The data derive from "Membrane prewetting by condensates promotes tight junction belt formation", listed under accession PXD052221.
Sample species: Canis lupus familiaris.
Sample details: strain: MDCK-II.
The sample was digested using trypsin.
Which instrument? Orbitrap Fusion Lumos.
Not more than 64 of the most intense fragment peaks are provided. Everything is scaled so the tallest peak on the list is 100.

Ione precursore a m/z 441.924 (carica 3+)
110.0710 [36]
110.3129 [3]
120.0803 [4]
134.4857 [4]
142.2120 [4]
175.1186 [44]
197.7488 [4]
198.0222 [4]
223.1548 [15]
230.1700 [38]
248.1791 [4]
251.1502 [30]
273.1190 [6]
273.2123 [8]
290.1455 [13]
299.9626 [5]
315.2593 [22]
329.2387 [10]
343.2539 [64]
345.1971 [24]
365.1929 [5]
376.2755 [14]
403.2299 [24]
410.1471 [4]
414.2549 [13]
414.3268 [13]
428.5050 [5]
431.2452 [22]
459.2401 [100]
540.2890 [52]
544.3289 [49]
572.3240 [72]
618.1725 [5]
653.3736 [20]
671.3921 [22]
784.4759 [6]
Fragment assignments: y1 = 175.1186, y2 = 290.1455, y3 = 403.2299, y4 = 540.2890, y5 = 653.3736, b1 = 345.1971, b2 = 459.2401, b3 = 572.3240, b4 = 671.3921, b5 = 784.4759, y2-NH3 = 273.1190, a2 = 431.2452, a3 = 544.3289, internal LH-CO = 223.1548, internal LH = 251.1502, Imm-H = 110.0710, intact tag = 230.1700
Possible sequences:
1. [TMT6plex]-DNLVLHLDR - 0.99
Chemical formula: C55[13C]4H99N16[15N]O17
Matched intensity: 74%
Bonds covered: 8 of 8
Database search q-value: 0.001
Source protein: Signal induced proliferation associated 1 like 1 (SIPA1L1, A0A8I3N1R9)
Observed mass: 1322.750 Da
Order taken from the database: none